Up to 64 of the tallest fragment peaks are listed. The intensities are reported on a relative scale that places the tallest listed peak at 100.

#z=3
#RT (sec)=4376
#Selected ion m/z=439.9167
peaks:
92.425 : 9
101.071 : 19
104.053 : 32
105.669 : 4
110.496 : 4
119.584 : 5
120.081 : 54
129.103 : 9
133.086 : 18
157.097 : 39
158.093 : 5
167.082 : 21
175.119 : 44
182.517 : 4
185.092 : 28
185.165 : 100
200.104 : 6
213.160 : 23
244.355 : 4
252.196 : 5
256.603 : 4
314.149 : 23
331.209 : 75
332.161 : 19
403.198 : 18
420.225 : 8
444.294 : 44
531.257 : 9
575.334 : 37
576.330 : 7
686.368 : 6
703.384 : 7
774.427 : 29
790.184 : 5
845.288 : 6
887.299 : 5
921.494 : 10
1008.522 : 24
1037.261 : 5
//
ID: VIPSFAQMLGVR
Reliability: 99%
Runners-up: none
Modifications: none; Mass error: +0.6 ppm; Explained intensity: 88%; Bonds covered: 9 of 11; Precursor neutral mass: 1316.728 Da; Residues whose order the peaks leave open: V1-I2, G10-V11
Matched peaks:
ion	m/z
immonium Q	101.071
immonium M	104.053
immonium F	120.081
int GV-CO	129.103
int GV	157.097
y1-NH3	158.093
int PS-H2O	167.082
y1	175.119
int PS	185.092
a2	185.165
int AQ	200.104
b2	213.160
int PSF-H2O	314.149
y3	331.209
int PSF	332.161
int PSFA	403.198
y4	444.294
int PSFAQ	531.257
y5	575.334
y6-NH3	686.368
y6	703.384
y7	774.427
y8	921.494
y9	1008.522

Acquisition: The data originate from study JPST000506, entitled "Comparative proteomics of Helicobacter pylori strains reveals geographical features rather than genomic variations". For digestion, trypsin was used.